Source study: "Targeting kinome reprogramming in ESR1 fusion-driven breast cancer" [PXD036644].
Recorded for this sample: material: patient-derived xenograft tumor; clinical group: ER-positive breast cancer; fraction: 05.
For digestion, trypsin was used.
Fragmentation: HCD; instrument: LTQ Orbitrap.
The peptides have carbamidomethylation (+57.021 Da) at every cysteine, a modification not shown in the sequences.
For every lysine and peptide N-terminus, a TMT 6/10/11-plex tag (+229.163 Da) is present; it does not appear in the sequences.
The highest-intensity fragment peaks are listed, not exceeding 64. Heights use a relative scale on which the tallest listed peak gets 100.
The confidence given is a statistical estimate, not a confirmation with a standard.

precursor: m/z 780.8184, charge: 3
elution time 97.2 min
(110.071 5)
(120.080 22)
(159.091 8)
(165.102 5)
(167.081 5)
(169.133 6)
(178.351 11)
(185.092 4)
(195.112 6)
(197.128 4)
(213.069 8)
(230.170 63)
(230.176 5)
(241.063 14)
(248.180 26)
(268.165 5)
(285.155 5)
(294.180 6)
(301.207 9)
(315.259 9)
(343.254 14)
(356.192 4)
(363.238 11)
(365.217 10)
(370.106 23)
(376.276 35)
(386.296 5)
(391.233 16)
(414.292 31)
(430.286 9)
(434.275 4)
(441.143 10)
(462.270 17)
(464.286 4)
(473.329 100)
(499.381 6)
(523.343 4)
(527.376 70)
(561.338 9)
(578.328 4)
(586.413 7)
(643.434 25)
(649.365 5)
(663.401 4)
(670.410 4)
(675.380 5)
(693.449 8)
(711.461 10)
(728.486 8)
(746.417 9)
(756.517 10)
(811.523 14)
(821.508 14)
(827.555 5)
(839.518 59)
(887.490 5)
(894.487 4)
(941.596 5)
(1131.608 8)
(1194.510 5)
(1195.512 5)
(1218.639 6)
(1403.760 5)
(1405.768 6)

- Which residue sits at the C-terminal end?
  K, that is, lysine.

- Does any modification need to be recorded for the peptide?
  No.

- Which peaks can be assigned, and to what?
  y2 = 473.33; b3 = 527.38; whole tag = 230.17; b6 = 839.52; y1 = 376.28; b2 = 414.29; y4 = 643.43; int PPPVA = 462.27; int PPPV = 391.23; b6-H2O = 821.51; a6 = 811.52; b5 = 711.46; y5 = 756.52; int PPVA = 365.22; b1 = 301.21; int PPPVAV = 561.34; b5-H2O = 693.45; y3 = 586.41; int PP = 195.11; int PV-CO = 169.13; int PPV = 294.18; a3 = 499.38; int PVA = 268.17; int AVN = 285.16; int PS-H2O = 167.08; y7 = 941.60; a2 = 386.30; y6 = 827.56; int PPVAV = 464.29; int PPVAVN = 578.33; int PS = 185.09; int AVNA = 356.19; int PV = 197.13

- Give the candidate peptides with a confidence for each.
  ALLPSQPPPVAVNALGLPK 0.99

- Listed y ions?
  y1, y2, y3, y4, y5, y6 and y7.